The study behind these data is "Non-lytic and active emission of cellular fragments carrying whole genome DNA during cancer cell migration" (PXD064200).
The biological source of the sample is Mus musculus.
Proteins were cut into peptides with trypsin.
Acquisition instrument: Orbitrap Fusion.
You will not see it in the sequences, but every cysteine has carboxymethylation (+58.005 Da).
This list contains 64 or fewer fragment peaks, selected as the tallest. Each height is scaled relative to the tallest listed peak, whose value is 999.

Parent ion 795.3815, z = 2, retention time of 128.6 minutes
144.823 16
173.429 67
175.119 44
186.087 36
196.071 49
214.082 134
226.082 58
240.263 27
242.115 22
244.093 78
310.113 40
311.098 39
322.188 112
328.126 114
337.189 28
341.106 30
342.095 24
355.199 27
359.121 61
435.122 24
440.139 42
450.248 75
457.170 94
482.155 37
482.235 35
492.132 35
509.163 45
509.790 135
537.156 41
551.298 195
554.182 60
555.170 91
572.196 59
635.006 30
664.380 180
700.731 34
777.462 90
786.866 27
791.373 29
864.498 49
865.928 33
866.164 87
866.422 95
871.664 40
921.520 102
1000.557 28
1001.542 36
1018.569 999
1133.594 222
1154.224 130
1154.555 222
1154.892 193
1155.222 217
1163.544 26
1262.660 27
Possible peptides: {"(fo)-GQNEDPGSLLTQFR": "possible, 50%", "another sequence or form": "possible, 50%"}
Precursor neutral mass: 1588.748 Da
Assigned peaks:
175.119  y(1)
186.087  a(2)
196.071  b(2)-H2O
214.082  b(2)
226.082  int(NE-H2O)
242.115  int(PGS)
244.093  int(NE)
310.113  b(3)-H2O
311.098  b(3)-NH3
322.188  y(2)
328.126  b(3)
355.199  int(PGSL)
359.121  int(NED)
440.139  b(4)-NH3
450.248  y(3)
457.170  b(4)
509.790  y(9)(2+)
551.298  y(4)
554.182  b(5)-H2O
555.170  b(5)-NH3
572.196  b(5)
664.380  y(5)
777.462  y(6)
786.866  precursor-NH3(2+)
864.498  y(7)
921.520  y(8)
1000.557  y(9)-H2O
1001.542  y(9)-NH3
1018.569  y(9)
1133.594  y(10)
1262.660  y(11)